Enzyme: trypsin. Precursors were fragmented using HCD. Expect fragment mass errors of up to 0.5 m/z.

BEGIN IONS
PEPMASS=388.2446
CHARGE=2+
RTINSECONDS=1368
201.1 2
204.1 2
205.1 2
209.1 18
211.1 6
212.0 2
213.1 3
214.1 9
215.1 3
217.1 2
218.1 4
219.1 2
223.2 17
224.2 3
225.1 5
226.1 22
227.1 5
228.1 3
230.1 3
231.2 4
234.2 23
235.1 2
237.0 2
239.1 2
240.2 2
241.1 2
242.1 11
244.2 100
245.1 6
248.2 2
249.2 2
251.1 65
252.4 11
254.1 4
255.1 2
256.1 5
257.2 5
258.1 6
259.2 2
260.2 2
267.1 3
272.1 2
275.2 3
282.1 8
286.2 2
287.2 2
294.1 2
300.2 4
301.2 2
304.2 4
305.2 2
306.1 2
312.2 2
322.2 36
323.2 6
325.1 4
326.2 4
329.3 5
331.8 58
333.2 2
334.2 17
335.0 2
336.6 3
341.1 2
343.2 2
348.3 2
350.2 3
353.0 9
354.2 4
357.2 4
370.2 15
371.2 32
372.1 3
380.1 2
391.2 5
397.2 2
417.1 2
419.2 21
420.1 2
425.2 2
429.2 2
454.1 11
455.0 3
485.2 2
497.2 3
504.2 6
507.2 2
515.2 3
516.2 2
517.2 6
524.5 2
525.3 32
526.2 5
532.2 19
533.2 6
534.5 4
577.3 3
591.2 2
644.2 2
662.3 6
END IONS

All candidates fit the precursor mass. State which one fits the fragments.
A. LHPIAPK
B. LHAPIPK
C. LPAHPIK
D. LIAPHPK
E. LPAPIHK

Option B, LHAPIPK. Count the b and y ions that match: 10 for A, 12 for B, 8 for C, 7 for D and 5 for E.

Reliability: 95%
Marked peaks: 223.2 is a2 | 226.1 is y2-H2O | 244.2 is y2 | 251.1 is b2 | 294.1 is a3 | 304.2 is b3-H2O | 322.2 is b3 | 331.8 is y6++ | 357.2 is y3 | 419.2 is b4 | 420.1 is b4 iso1 | 454.1 is y4 | 455.0 is y4 iso1 | 525.3 is y5 | 526.2 is y5 iso1 | 532.2 is b5 | 533.2 is b5 iso1 | 662.3 is y6